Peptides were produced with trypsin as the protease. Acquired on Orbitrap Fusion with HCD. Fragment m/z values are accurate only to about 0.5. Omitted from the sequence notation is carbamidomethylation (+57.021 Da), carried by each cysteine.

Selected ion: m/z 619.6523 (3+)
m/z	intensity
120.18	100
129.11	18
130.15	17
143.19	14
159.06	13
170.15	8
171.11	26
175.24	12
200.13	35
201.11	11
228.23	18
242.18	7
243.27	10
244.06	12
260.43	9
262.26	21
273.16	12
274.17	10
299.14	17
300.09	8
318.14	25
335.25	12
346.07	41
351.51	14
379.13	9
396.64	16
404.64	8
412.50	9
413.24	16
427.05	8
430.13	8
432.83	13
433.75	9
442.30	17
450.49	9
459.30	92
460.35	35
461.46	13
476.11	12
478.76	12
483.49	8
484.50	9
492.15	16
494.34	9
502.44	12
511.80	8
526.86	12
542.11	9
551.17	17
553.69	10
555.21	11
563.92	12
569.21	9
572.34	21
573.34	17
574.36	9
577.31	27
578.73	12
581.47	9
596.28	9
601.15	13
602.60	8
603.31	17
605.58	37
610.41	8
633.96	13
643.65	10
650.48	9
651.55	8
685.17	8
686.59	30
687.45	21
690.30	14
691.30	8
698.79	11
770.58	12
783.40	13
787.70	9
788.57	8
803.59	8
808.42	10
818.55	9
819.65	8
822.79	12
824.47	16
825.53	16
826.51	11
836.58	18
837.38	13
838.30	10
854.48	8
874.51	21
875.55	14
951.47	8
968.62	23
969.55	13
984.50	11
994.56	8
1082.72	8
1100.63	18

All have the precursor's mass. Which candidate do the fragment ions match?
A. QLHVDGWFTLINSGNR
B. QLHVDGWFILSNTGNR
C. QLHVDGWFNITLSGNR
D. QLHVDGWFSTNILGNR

Choice D, QLHVDGWFSTNILGNR. Ion matches (b and y): 13 for A, 12 for B, 14 for C and 16 for D.

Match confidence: 0.99
Assigned peaks: 120.18 imm. F, 459.30 y4, 346.07 y3, 460.35 y4 M+1, 686.59 y6, 874.51 y8, 572.34 y5, 836.58 b7, 690.30 y12++, 875.55 y8 M+1, 159.06 imm. W, 175.24 y1, 643.65 b11++, 808.42 y14++ or a7, 379.13 b3, 650.48 b6, 483.49 b8-H2O++, 242.18 b2